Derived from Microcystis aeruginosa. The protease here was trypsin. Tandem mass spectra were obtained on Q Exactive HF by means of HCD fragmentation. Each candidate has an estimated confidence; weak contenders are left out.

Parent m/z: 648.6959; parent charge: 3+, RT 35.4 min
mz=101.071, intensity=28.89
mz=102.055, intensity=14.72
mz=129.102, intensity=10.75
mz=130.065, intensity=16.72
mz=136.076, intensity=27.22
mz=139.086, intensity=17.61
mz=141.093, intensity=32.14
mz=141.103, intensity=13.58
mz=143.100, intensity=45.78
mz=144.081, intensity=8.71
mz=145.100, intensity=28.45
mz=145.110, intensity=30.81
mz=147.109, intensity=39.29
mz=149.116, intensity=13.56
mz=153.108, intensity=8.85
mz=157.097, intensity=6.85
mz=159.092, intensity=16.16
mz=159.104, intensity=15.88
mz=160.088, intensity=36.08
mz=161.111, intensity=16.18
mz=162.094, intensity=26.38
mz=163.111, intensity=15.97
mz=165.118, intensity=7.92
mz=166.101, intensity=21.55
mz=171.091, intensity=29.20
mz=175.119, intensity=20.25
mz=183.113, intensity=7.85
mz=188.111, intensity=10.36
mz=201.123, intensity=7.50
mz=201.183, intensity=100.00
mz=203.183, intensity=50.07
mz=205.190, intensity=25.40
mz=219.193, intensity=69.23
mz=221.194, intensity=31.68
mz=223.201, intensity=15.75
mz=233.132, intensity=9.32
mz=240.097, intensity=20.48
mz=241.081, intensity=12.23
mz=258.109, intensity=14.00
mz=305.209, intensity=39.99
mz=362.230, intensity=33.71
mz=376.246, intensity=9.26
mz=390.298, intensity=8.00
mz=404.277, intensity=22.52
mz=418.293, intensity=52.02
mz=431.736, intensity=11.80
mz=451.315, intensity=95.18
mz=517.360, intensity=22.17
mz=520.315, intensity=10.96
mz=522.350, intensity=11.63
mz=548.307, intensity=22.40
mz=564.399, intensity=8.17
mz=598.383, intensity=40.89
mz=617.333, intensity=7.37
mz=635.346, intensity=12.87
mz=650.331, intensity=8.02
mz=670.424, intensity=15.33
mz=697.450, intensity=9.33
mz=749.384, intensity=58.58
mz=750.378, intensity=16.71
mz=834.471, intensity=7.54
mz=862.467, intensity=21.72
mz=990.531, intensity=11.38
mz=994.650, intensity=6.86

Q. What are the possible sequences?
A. [iTRAQ8plex]-GWSNLQQEVFK[iTRAQ8plex] 0.99

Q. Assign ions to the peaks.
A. imm. Q 101.071, imm. E 102.055, imm. W 159.092, tag ion 305.209, b1 362.230, y1 451.315, a2 520.315, b2 548.307, y2 598.383, b3-18 617.333, b3 635.346, y3 697.450, b4 749.384, a5 834.471, b5 862.467, b6 990.531

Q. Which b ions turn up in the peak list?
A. b1, b2, b3, b4, b5 and b6.